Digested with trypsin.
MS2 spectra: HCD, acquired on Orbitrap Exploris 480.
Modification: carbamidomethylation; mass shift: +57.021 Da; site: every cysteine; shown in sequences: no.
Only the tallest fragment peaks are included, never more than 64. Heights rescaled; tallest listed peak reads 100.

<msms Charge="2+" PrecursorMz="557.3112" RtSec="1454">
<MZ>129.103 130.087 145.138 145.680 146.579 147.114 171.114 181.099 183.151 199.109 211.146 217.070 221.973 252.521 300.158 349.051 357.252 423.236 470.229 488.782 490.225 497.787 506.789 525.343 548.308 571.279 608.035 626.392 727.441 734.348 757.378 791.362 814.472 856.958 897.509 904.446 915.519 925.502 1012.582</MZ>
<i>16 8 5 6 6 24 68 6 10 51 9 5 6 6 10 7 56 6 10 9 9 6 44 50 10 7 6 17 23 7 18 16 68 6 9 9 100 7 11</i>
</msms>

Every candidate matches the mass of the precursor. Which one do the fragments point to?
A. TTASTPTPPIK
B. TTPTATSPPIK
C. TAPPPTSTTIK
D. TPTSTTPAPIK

D fits best. Compare the matched b and y ions: 5 for A, 7 for B, 3 for C and 12 for D.

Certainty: 0.99
Annotated peaks: 915.519 (y9), 171.114 (a2), 814.472 (y8), 357.252 (y3), 199.109 (b2), 525.343 (y5), 506.789 (y10++), 147.114 (y1), 727.441 (y7), 757.378 (b8), 626.392 (y6), 129.103 (y1-H2O), 1012.582 (y10), 300.158 (b3), 470.229 (b5-H2O), 183.151 (internal-PI-CO), 548.308 (prec-H2O++), 211.146 (internal-PI), 897.509 (y9-H2O), 130.087 (y1-NH3), 571.279 (b6-H2O), 181.099 (b2-H2O), 497.787 (y10-H2O++)